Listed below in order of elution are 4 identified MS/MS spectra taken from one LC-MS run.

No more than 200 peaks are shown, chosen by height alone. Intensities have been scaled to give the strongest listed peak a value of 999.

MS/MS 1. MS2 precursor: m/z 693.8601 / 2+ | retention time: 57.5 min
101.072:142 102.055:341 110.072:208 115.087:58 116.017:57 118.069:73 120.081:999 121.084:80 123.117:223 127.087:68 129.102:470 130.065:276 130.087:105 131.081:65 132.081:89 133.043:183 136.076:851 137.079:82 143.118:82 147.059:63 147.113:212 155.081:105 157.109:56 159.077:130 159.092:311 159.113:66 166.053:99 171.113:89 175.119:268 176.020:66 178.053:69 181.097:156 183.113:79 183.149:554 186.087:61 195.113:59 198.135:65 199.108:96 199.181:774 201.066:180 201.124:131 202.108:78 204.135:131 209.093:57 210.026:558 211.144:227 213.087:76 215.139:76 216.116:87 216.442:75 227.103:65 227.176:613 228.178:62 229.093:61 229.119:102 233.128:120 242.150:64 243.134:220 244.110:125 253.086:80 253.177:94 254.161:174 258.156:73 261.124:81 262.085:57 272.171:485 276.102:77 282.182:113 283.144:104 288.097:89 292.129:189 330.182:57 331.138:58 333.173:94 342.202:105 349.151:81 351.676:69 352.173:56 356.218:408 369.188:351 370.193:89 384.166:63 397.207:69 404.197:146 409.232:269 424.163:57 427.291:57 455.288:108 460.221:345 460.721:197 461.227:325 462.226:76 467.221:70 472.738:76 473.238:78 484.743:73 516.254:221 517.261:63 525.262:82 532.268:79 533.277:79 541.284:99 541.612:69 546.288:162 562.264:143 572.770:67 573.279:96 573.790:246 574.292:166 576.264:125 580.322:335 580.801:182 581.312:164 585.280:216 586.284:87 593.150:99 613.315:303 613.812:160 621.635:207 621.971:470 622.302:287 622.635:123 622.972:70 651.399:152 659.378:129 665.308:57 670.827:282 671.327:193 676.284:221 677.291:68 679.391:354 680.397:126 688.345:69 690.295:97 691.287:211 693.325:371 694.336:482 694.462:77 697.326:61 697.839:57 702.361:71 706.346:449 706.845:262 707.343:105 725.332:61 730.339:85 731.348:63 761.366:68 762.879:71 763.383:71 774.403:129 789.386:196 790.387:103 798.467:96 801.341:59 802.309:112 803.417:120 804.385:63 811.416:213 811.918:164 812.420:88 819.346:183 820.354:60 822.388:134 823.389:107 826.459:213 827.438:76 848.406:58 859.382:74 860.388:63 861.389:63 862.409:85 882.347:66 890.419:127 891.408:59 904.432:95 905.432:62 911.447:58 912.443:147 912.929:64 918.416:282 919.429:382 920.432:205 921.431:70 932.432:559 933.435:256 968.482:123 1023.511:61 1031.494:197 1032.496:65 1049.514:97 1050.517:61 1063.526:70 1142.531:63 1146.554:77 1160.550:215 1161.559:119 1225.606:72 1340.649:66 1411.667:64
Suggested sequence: LLEVLQDDGAEGK - secure, 99%
Ion assignments: 147.113 y1 +K; 204.135 y2 +G; 333.173 y3 +E; 576.264 y6 +DGA; 691.287 y7 +D; 819.346 y8 +Q; 932.432 y9 +L; 1031.494 y10 +V; 516.254 y10++; 1160.550 y11 +E; 227.176 b2 +LL; 356.218 b3 +E; 455.288 b4 +V; 129.102 y1-H2O; 130.087 y1-NH3; 801.341 y8-H2O; 1142.531 y11-H2O; 199.181 a2; 427.291 a4; 342.202 LEV internal; 101.072 imm(Q); 102.055 imm(E); 228.178 b2 isotope; 820.354 y8 isotope; 933.435 y9 isotope; 1032.496 y10 isotope; 1161.559 y11 isotope

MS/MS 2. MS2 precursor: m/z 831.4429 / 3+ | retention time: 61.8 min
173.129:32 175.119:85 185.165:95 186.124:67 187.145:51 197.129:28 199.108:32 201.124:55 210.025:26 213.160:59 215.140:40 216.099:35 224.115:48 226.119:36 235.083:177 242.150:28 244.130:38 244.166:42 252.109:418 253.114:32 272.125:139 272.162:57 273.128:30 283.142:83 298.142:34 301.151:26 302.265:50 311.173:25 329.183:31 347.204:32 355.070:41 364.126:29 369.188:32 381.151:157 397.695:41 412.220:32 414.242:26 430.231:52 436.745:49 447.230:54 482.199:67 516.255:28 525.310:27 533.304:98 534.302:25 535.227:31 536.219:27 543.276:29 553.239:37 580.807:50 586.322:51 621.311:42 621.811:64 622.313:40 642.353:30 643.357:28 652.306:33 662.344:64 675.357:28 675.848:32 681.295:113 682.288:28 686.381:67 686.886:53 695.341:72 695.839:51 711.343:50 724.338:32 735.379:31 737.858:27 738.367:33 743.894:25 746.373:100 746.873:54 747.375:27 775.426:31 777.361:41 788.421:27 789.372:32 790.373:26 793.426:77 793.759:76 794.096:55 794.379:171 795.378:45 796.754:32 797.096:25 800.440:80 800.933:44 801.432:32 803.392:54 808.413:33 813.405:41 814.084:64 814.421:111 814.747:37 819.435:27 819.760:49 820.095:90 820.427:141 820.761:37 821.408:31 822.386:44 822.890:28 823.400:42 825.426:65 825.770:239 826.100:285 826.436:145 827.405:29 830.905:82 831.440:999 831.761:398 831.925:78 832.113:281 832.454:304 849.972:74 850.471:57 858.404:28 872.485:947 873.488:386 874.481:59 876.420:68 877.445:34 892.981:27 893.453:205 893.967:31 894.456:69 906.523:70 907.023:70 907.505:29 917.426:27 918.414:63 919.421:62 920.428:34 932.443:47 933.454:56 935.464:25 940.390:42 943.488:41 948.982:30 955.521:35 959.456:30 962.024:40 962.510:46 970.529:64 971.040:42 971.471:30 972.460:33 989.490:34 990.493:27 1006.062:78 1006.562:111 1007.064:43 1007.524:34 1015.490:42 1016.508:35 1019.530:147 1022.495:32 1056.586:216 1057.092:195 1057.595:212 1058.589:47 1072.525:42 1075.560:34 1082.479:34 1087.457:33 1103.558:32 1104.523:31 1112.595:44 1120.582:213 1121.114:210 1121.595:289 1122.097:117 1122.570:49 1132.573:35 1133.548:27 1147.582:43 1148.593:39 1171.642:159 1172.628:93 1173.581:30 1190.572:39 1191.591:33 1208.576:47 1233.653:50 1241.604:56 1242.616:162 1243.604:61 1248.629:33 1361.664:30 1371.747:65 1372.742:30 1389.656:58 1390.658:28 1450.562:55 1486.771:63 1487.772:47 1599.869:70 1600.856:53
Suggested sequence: NHETAQLVLDSLNGKPIEGTSLR - secure, 99%
Ion assignments: 175.119 y1 +R; 533.304 y5; 662.344 y6 +E; 775.426 y7 +I; 872.485 y8 +P; 436.745 y8++; 1171.642 y11 +NGK; 586.322 y11++; 1371.747 y13 +SL; 686.381 y13++; 1486.771 y14 +D; 743.894 y14++; 1599.869 y15 +L; 800.440 y15++; 849.972 y16++ +V; 906.523 y17++ +L; 1006.062 y19++ +AQ; 1056.586 y20++ +T; 1121.114 y21++ +E; 793.426 y22+++ +H; 252.109 b2 +NH; 381.151 b3 +E; 482.199 b4 +T; 553.239 b5 +A; 681.295 b6 +Q; 794.379 b7 +L; 397.695 b7++; 893.453 b8 +V; 447.230 b8++; 1208.576 b11 +LDS; 735.379 y14-NH3++; 962.024 y18-NH3++; 1112.595 y21-NH3++; 235.083 b2-NH3; 364.126 b3-NH3; 535.227 b5-H2O; 777.361 b7-NH3; 876.420 b8-NH3; 1103.558 b10-H2O; 1104.523 b10-NH3; 1190.572 b11-H2O; 737.858 b14-H2O++; 738.367 b14-NH3++; 224.115 a2; 825.426 p-H2O+++; 825.770 p-NH3+++; 831.440 p+++; 173.129 SL-CO internal; 185.165 LV-CO internal; 186.124 GK internal; 201.124 SL internal; 213.160 LV internal; 242.150 QL internal; 283.142 TAQ-H2O internal; 301.151 TAQ internal; 253.114 b2 isotope; 534.302 y5 isotope; 686.886 y13++ isotope; 793.759 y22+++ isotope; 794.096 y22+++ 2nd isotope; 795.378 b7 isotope; 826.100 p-NH3+++ isotope; 826.436 p-NH3+++ 2nd isotope; 850.471 y16++ isotope; 873.488 y8 isotope; 894.456 b8 isotope; 907.023 y17++ isotope; 1006.562 y19++ isotope; 1007.064 y19++ 2nd isotope; 1057.092 y20++ isotope; 1057.595 y20++ 2nd isotope; 1372.742 y13 isotope; 1487.772 y14 isotope

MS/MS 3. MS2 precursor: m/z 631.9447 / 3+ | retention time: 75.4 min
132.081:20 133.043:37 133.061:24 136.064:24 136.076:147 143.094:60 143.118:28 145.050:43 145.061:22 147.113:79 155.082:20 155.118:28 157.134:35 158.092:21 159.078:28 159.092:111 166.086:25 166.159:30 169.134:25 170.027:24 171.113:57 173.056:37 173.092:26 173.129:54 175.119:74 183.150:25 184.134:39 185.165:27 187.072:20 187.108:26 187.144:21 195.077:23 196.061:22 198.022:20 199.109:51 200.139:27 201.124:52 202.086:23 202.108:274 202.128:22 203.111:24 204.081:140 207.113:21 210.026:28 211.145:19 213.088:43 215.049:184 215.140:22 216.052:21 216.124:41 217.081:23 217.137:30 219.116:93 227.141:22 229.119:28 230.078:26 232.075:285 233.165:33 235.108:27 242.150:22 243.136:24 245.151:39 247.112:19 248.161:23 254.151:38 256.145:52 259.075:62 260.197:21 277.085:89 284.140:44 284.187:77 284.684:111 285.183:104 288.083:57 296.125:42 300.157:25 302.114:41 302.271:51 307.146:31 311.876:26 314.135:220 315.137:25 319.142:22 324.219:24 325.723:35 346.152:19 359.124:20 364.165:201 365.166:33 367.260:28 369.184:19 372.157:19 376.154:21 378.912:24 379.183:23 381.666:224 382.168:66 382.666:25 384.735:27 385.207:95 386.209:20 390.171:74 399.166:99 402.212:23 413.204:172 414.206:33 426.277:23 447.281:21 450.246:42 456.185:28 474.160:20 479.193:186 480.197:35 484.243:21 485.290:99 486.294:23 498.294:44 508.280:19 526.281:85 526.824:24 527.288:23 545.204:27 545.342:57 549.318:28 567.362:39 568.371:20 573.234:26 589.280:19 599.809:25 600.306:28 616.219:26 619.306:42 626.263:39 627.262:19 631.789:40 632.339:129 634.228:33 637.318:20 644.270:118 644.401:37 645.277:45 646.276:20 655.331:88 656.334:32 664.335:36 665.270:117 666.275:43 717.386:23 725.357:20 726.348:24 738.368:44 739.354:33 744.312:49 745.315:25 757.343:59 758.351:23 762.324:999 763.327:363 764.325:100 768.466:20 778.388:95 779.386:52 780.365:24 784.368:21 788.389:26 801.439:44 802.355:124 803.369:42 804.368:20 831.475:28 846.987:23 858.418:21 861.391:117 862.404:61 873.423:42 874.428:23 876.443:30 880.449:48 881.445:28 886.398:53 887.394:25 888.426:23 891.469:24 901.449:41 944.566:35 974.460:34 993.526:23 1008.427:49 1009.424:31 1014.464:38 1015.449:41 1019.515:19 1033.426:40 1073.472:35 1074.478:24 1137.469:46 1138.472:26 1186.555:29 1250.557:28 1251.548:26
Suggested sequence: AC[Carbamidomethyl]PTDVLEM[Oxidation]VPWDGC[Carbamidomethyl]K - secure, 99%
Ion assignments: 147.113 y1 +K; 307.146 y2 +C[Carbamidomethyl]; 364.165 y3 +G; 479.193 y4 +D; 665.270 y5 +W; 762.324 y6 +P; 381.666 y6++; 861.391 y7 +V; 1008.427 y8 +M[Oxidation]; 1137.469 y9 +E; 1250.557 y10 +L; 232.075 b2 +AC[Carbamidomethyl]; 545.204 b5 +PTD; 644.270 b6 +V; 886.398 b8 +LE; 1033.426 b9 +M[Oxidation]; 346.152 y3-H2O; 744.312 y6-H2O; 1073.472 y9-CH4SO; 1186.555 y10-CH4SO; 204.081 a2; 626.263 p-NH3+++; 145.061 DG-CO internal; 171.113 PT-CO internal; 173.056 DG internal; 199.109 PT internal; 215.140 LE-CO internal; 217.081 TD internal; 219.116 M[Oxidation]V-CO internal; 243.136 LE internal; 247.112 M[Oxidation]V internal; 256.145 PW-CO internal; 259.075 EM[Oxidation]-H2O internal; 277.085 EM[Oxidation] internal; 284.140 PW internal; 296.125 PTD-H2O internal; 302.114 WD internal; 314.135 PTD internal; 372.157 LEM[Oxidation]-H2O internal; 376.154 EM[Oxidation]V internal; 390.171 LEM[Oxidation] internal; 399.166 PWD internal; 413.204 PTDV internal; 456.185 PWDG internal; 616.219 PWDGC[Carbamidomethyl] internal; 655.331 PTDVLE internal; 133.043 imm(C(cam)); 159.092 imm(W); 315.137 PTD internal isotope; 365.166 y3 isotope; 382.168 y6++ isotope; 382.666 y6++ 2nd isotope; 414.206 PTDV internal isotope; 480.197 y4 isotope; 645.277 b6 isotope; 646.276 b6 2nd isotope; 656.334 PTDVLE internal isotope; 666.275 y5 isotope; 745.315 y6-H2O isotope; 763.327 y6 isotope; 764.325 y6 2nd isotope; 887.394 b8 isotope; 1009.424 y8 isotope; 1074.478 y9-CH4SO isotope; 1138.472 y9 isotope

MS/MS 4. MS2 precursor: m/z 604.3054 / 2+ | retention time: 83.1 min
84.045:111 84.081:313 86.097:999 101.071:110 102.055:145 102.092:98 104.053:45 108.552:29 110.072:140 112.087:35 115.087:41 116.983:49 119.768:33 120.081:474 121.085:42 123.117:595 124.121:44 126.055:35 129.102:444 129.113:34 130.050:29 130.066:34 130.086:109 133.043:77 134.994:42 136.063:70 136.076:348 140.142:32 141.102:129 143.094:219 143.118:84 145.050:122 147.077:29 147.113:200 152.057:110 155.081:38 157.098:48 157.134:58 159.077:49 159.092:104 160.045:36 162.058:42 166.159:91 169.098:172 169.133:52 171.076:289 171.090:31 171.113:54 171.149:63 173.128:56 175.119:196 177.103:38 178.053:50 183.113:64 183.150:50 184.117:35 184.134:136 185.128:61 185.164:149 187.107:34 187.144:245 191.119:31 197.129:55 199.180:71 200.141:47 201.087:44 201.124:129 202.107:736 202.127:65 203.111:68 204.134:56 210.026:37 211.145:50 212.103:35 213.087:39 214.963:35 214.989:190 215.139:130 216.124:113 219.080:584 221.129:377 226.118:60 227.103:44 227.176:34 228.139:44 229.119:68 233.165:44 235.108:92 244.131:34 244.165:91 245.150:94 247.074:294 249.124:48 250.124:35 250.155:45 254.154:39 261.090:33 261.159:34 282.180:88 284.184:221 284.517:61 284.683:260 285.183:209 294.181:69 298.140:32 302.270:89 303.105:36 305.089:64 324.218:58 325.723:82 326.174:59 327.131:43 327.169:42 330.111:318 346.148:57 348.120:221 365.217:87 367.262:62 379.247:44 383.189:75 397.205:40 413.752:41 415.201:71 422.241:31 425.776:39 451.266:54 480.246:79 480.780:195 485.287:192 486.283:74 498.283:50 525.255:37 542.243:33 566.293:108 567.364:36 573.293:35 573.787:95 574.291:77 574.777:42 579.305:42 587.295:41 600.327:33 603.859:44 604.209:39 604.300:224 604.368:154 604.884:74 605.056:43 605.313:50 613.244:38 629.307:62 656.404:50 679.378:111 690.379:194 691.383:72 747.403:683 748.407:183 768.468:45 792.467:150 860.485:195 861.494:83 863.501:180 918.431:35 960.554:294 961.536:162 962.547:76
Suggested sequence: DMTLGPLDAFK - secure, 99%
Ion assignments: 147.113 y1 +K; 294.181 y2 +F; 365.217 y3 +A; 480.246 y4 +D; 690.379 y6 +PL; 747.403 y7 +G; 860.485 y8 +L; 961.536 y9 +T; 247.074 b2 +DM; 348.120 b3 +T; 129.102 y1-H2O; 130.086 y1-NH3; 330.111 b3-H2O; 219.080 a2; 604.300 p++; 383.189 GPLD internal; 397.205 PLDA internal; 84.081 imm(K-NH3); 86.097 imm(L/I); 104.053 imm(M); 120.081 imm(F); 121.085 imm(F) isotope; 691.383 y6 isotope; 748.407 y7 isotope; 861.494 y8 isotope; 962.547 y9 isotope
Likely interfering peptide: TFPALLDLYR, charge 2, m/z 604.84; its peaks: 175.119 y1; 249.124 b2; 451.266 y3; 566.293 y4; 679.378 y5; 863.501 y7; 960.554 y8

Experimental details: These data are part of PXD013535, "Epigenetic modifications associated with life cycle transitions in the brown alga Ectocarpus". Derived from Ectocarpus siliculosus. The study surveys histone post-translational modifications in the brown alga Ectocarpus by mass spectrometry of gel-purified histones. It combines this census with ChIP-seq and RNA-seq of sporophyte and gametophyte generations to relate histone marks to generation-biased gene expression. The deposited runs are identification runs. Experimental condition: strain: Ec32; material: histones from isolated nuclei; extract: acid-extracted histones, SDS-PAGE gel band, protease digest. Proteins were proteolysed with trypsin. Instrument = Q Exactive HF-X; fragmentation = HCD.